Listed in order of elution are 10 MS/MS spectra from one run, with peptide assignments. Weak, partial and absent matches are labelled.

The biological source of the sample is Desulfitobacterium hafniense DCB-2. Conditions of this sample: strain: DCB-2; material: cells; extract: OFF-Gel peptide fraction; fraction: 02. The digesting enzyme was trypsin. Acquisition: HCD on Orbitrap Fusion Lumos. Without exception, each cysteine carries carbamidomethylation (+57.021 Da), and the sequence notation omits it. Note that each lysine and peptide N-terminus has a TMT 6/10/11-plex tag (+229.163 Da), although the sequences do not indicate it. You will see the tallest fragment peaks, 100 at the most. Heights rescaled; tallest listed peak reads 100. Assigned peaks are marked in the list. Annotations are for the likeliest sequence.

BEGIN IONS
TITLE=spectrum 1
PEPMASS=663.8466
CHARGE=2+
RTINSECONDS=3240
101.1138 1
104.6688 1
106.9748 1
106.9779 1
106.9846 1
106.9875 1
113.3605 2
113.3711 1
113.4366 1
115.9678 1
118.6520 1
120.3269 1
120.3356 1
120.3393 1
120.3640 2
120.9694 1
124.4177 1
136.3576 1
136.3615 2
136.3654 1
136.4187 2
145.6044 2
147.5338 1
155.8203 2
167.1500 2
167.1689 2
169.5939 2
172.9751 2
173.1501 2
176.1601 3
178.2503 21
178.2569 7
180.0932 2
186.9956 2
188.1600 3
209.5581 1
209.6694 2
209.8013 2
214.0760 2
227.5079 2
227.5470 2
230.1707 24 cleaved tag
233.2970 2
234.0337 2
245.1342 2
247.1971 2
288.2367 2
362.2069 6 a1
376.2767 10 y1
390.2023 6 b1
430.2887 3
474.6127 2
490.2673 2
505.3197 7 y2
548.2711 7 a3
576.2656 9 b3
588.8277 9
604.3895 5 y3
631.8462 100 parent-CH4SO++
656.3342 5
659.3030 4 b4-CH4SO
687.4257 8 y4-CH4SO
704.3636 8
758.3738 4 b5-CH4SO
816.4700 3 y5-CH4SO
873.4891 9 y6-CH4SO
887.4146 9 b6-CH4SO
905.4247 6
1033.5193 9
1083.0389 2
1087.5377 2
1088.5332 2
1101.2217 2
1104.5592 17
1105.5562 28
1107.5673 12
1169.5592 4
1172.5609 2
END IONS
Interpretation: CGEM[Oxidation]VEK
Posterior probability: 0.50
Neutral mass: 1325.679 Da

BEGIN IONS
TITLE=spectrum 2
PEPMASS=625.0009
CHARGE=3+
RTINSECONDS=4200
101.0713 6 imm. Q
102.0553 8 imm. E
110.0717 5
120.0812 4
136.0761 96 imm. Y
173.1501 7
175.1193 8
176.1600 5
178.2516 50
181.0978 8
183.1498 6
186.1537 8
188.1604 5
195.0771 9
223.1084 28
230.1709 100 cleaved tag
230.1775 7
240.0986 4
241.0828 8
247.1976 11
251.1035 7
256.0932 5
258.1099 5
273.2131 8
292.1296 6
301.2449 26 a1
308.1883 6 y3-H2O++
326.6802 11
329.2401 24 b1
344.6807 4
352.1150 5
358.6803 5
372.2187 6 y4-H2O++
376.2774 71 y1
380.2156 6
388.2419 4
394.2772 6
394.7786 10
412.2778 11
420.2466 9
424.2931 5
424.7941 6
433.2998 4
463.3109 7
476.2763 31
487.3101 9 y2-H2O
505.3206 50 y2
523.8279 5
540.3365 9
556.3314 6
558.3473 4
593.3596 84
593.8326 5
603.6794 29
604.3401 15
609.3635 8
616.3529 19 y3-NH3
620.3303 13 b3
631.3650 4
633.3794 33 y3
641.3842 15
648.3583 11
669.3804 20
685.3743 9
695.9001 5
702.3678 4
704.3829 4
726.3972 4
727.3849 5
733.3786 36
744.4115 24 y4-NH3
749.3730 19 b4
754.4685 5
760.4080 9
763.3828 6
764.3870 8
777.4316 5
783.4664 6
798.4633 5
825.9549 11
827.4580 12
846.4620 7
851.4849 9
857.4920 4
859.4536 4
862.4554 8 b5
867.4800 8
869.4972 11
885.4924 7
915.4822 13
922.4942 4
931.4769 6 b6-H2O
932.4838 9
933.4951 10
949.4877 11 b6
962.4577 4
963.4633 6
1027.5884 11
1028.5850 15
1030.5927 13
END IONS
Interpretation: VM[Dioxidation]QELSYQQEK
Posterior probability: 0.90
Chemical formula: C75[13C]8H135N17[15N]2O27S; Bond coverage: 8 of 10; Protein: Peptide chain release factor 2 (prfB, B8FYY9); Neutral mass: 1871.981 Da; Order not shown by the fragments: M2-Q3, Y7-Q8

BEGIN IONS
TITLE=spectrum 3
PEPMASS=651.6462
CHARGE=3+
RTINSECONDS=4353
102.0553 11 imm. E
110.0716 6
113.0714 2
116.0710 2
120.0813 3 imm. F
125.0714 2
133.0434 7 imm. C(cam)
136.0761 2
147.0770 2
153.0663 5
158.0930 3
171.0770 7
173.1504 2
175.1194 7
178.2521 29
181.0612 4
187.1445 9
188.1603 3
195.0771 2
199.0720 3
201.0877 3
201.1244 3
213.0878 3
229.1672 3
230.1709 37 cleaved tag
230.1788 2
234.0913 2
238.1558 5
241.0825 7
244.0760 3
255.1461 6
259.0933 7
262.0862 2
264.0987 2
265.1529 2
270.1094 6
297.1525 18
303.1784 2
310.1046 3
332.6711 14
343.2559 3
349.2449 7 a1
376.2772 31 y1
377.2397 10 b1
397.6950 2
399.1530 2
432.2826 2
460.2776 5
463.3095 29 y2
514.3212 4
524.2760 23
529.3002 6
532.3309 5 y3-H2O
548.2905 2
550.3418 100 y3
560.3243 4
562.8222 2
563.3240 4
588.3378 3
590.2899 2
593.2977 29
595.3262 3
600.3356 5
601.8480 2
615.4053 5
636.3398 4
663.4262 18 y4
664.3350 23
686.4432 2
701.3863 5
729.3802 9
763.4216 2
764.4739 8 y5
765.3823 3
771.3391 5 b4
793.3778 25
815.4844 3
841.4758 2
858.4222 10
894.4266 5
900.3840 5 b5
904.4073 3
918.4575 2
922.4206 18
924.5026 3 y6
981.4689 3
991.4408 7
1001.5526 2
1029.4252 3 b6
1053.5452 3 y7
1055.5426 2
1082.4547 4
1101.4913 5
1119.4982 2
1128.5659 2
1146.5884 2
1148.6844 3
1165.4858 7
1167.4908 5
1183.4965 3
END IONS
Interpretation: FM[Dioxidation]CAEECTISSK
Posterior probability: 0.90
Chemical formula: C75[13C]8H135N17[15N]2O28S3; Bond coverage: 9 of 11; Protein: Probable nitronate monooxygenase (Dhaf_3819, B8FRS5); Neutral mass: 1951.917 Da; Order not shown by the fragments: M2-A4

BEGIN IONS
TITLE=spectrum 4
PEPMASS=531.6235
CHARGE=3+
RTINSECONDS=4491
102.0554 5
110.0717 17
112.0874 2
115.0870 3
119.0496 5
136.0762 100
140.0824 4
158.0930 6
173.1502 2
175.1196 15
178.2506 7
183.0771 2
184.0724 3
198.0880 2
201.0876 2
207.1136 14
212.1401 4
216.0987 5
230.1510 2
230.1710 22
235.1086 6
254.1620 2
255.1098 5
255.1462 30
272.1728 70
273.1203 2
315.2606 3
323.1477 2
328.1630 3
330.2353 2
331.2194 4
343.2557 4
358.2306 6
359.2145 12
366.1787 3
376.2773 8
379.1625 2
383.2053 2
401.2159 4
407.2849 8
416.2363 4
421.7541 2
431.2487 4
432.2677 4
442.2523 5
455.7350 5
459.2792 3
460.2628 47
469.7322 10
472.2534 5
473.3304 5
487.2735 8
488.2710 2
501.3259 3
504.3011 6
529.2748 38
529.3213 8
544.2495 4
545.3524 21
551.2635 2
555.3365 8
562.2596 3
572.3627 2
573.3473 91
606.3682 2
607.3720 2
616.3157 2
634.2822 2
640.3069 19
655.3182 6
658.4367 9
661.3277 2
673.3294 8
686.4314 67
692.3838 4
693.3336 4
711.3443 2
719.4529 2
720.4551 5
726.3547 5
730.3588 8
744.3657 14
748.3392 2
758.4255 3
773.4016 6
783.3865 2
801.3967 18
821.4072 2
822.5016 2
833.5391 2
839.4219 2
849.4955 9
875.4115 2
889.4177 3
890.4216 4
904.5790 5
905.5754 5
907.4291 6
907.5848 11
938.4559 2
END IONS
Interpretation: none found
Neutral mass: 1591.849 Da

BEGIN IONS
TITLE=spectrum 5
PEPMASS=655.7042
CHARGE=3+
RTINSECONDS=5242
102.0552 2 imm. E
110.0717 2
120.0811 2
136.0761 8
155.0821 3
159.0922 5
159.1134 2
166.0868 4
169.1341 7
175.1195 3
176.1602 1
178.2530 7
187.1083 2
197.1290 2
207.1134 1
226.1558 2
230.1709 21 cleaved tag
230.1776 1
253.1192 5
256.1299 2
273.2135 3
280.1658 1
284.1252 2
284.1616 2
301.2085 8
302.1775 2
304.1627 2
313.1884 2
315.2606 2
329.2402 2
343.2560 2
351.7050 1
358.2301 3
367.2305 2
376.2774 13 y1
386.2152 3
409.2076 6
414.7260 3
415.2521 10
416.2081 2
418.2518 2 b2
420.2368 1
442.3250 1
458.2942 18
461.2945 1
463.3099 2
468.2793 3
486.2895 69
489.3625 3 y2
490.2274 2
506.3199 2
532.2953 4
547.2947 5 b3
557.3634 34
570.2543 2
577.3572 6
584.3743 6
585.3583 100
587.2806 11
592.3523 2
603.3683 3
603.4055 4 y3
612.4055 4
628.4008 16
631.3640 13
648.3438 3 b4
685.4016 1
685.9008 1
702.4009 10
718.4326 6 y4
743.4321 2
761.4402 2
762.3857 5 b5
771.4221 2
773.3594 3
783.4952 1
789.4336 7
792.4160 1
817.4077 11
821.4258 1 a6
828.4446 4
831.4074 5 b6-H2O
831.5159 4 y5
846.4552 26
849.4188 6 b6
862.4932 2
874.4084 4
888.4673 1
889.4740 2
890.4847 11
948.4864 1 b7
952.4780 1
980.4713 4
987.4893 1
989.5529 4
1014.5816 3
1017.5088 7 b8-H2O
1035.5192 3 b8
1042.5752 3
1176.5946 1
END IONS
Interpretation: TSETNSVSVIDNLK
Posterior probability: 0.90
Chemical formula: C78[13C]8H147N19[15N]2O30; Bond coverage: 12 of 13; Protein: ABC transporter substrate-binding protein (Dhaf_4553, B8FWQ6); Neutral mass: 1964.091 Da; Order not shown by the fragments: T1-S2

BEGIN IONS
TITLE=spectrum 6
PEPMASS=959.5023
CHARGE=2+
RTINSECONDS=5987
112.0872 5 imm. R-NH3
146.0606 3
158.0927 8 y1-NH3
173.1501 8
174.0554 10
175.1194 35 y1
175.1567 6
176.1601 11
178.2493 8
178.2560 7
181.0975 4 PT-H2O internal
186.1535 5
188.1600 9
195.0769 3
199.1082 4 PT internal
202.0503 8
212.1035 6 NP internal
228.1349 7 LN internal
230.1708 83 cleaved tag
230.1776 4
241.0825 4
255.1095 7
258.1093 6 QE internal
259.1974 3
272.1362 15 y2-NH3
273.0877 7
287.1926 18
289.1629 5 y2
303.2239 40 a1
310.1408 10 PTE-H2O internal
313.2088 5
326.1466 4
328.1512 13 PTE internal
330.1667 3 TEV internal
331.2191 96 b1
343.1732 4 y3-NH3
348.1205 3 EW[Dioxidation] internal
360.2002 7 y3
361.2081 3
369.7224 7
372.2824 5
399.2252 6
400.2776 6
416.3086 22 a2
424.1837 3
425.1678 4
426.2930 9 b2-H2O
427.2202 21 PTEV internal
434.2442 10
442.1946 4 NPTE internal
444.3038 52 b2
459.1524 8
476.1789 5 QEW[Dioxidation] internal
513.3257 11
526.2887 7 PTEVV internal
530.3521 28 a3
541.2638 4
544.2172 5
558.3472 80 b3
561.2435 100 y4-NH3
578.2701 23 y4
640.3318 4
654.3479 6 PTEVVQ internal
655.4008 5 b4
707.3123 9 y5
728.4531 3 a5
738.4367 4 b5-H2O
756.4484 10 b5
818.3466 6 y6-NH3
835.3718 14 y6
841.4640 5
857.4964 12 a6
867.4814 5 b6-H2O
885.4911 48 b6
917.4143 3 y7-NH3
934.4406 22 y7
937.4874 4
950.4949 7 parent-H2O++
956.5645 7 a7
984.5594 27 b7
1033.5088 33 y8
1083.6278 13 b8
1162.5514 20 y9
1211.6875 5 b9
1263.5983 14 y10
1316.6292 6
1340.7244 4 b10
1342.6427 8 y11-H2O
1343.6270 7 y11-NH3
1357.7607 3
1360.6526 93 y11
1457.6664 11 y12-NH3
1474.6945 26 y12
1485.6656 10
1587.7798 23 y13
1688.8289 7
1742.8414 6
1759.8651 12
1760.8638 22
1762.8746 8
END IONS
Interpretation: TLNPTEVVQEW[Dioxidation]ANR
Posterior probability: 0.90
Chemical formula: C80[13C]4H133N22[15N]O28; Bond coverage: 13 of 13; Protein: Tyrosine--tRNA ligase (tyrS, B8G0N6); Neutral mass: 1916.990 Da; Order not shown by the fragments: none

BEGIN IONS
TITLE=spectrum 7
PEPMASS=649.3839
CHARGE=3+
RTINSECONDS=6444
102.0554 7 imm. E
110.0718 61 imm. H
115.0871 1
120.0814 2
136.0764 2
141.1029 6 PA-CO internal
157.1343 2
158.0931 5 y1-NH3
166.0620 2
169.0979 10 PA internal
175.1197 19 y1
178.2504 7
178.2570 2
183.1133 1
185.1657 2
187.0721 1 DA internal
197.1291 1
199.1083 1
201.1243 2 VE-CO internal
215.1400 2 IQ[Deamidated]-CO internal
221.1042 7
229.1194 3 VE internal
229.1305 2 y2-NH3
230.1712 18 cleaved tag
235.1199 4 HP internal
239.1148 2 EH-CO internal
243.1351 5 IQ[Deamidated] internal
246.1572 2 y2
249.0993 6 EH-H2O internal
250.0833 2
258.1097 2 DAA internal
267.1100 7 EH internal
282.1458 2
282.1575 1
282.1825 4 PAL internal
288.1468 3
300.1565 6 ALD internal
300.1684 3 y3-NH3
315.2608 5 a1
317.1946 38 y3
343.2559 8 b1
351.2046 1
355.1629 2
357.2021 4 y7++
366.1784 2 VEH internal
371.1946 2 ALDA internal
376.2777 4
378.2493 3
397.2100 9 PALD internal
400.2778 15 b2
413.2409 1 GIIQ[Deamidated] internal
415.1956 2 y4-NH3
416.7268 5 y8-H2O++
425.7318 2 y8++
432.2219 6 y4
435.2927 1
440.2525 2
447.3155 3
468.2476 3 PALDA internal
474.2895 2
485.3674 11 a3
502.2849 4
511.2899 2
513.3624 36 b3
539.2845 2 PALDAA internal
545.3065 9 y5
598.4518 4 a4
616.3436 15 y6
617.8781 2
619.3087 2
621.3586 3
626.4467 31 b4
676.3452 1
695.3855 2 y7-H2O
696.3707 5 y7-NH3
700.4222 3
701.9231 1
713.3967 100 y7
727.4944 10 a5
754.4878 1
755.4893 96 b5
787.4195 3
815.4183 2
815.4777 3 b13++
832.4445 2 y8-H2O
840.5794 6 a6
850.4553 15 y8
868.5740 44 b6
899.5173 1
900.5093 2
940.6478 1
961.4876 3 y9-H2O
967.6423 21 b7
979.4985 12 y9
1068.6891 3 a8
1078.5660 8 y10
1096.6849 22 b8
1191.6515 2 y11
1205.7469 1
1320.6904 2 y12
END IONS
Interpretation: IGIIQ[Deamidated]IVEHPALDAAR
Posterior probability: 0.99
Chemical formula: C85[13C]4H149N22[15N]O25; Bond coverage: 15 of 15; Protein: ABC transporter substrate-binding protein (Dhaf_2828, B8FXD3); Neutral mass: 1945.130 Da; Order not shown by the fragments: none

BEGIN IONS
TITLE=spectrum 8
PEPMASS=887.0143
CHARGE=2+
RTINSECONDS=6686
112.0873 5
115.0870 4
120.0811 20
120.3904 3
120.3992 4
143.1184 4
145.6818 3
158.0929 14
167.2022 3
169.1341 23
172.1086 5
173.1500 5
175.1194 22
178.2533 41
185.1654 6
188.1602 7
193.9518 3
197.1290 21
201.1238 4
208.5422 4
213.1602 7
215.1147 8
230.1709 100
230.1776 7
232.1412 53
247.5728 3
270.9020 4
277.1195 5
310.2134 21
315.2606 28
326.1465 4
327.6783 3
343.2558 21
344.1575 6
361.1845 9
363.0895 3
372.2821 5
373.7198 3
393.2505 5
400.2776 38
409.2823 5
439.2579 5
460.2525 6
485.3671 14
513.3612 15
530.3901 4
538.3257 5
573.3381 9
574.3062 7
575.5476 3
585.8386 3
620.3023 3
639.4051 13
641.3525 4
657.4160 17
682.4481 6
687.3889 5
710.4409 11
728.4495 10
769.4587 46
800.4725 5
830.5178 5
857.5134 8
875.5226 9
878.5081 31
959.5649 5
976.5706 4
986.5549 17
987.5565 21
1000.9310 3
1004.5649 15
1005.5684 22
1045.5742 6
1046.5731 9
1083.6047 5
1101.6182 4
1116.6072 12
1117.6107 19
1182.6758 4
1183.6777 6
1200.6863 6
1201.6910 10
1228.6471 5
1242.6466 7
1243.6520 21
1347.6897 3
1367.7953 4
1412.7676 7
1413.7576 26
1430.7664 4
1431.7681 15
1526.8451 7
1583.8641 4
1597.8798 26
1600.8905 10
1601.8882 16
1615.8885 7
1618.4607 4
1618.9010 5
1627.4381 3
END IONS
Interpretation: no reliable match
Neutral mass: 1772.014 Da

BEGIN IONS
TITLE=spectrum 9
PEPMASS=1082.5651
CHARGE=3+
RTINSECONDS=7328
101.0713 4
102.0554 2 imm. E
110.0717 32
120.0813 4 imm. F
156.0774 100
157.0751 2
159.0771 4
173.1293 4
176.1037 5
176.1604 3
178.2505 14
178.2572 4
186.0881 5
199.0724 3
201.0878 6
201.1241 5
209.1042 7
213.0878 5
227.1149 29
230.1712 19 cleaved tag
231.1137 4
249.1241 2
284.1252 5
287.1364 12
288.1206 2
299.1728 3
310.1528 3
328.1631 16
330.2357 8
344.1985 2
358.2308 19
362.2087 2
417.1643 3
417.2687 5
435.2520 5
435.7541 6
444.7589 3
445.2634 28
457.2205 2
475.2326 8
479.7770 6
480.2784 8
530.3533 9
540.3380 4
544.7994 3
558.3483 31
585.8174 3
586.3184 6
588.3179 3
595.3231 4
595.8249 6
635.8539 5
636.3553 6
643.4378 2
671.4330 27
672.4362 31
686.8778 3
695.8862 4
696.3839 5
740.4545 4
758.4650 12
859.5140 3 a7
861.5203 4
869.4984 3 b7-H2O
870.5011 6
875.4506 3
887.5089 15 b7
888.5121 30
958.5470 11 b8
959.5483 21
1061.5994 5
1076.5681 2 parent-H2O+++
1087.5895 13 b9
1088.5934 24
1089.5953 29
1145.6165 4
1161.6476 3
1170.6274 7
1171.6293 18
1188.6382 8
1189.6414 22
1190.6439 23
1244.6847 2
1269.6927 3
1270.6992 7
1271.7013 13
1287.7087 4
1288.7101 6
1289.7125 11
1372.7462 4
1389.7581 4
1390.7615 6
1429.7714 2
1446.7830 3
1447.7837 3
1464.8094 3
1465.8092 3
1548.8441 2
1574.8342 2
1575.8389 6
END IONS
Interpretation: GVTSEALAELM[Oxidation]RFFFAEVQ[Deamidated]VNRIESR
Posterior probability: 0.20
Alternative assignments: GVTSEALAELM[Oxidation]RFFFAEVQVN[Deamidated]RIESR - 0.20; GVTSEALAELM[Oxidation]RFFFAEVQVNRIESR at M+1 - 0.15
The 1 Da shift has two readings: isotope or deamidation.
Neutral mass: 3244.673 Da

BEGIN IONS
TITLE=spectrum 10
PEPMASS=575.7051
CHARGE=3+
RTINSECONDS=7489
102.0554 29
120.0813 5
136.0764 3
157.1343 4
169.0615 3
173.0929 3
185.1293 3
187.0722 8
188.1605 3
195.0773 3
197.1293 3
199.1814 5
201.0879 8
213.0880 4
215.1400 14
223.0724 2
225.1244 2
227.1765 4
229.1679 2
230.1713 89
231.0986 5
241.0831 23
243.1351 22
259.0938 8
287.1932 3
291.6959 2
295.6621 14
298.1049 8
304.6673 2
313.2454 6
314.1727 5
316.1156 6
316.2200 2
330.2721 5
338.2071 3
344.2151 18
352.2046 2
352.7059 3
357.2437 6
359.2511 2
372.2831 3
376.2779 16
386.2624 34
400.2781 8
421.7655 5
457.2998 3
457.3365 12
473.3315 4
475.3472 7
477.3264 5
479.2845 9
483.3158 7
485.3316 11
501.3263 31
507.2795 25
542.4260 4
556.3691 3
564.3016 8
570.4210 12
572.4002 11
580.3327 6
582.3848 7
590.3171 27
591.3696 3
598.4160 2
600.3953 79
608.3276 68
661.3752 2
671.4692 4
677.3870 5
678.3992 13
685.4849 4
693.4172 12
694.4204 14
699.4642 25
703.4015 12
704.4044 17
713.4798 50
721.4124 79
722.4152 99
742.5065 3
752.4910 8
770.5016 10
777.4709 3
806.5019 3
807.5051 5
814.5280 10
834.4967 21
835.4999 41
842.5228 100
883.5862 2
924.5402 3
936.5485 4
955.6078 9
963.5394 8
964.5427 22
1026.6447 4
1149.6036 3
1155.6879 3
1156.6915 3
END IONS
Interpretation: unassigned
Neutral mass: 1724.093 Da